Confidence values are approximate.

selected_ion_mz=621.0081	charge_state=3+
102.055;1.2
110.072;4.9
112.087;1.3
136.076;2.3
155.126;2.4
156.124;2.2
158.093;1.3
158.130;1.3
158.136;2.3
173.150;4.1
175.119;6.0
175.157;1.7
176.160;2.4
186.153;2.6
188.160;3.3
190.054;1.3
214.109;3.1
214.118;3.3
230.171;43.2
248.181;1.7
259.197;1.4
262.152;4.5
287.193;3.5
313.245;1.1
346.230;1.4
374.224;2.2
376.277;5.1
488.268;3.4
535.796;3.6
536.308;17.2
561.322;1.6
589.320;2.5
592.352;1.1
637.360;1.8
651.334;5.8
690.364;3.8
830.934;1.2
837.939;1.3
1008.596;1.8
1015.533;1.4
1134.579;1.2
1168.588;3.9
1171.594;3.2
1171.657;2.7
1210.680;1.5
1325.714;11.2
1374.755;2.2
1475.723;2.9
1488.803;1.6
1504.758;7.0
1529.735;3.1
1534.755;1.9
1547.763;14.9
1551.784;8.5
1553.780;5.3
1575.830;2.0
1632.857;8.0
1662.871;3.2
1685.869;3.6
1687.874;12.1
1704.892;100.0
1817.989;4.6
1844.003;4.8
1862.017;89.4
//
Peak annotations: 230.171 (tag ion) | 536.308 (y2) | 1325.714 (b8) | 651.334 (y3) | 376.277 (y1) | 690.364 (b5) | 287.193 (b1) | 488.268 (b3) | 1171.657 (y5) | 589.320 (b4) | 136.076 (immonium Y) | 374.224 (b2) | 1008.596 (y4) | 561.322 (a4) | 1210.680 (b7) | 346.230 (a2) | 259.197 (a1)
Top candidate: [+229.1629]-GSNTTYK[+229.1629]DC[+57.0215]K[+229.1629] (prob. 0.90)
Modifications: a TMT 6/10/11-plex tag on the N-terminus, a TMT 6/10/11-plex tag on K7, carbamidomethylation on C9 and a TMT 6/10/11-plex tag on K10
Elemental formula: C71[13C]12H136N17[15N]3O25S
Precursor error: +0.3 ppm
Explained intensity: 24%
Protein match: Mth938 domain-containing protein (AAMDC, Q9H7C9)
Measured neutral mass: 1860.002 Da
Order not fixed by the main ion series: none

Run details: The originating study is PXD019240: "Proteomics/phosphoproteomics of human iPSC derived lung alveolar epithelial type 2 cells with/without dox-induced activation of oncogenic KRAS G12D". The biological source of the sample is Homo sapiens. Conditions of this sample: strain: iPSC line with NKX2-1 GFP and SFTPC tdTomato reporters; material: iPSC-derived alveolar epithelial type 2 cells; genotype: doxycycline-inducible KRAS G12D in AAVS1; extract: whole proteome; tmt mix: doxycycline vs vehicle. Protease: trypsin. Run on Q Exactive HF-X. Fragment peaks have been charge-reduced to 1+ wherever their charge could be determined.